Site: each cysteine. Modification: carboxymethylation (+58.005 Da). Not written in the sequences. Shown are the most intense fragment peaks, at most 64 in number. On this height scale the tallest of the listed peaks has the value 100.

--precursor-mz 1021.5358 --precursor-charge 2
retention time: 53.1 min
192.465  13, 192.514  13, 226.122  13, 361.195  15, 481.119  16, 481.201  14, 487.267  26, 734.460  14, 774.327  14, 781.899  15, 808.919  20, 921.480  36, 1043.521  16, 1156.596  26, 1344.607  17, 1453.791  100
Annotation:
  1453.791 y13
  921.480 y17^2
  1156.596 y10
  487.267 y4
  808.919 y14^2
  1043.521 y9
ID: LSPGAYPTVIQQQTAPSQR 0.90
PTMs: none
Elemental formula: C89H144N26O29
Monoisotopic mass: 2041.0593 Da
Mass error: -1.1 ppm
Cleavages seen: 6 of 18
Order not fixed by the main ion series: L1-S2, P3-A5, P7-V9, Q11-A15, P16-R19

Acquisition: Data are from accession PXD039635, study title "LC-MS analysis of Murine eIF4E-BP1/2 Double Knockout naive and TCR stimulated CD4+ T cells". Species: Mus musculus. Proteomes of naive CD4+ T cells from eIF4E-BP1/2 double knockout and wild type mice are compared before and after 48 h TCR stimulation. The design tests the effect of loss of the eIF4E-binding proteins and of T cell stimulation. Conditions of this sample: material: CD4+ T cells. Digestion was done with trypsin. Which instrument? Orbitrap Fusion.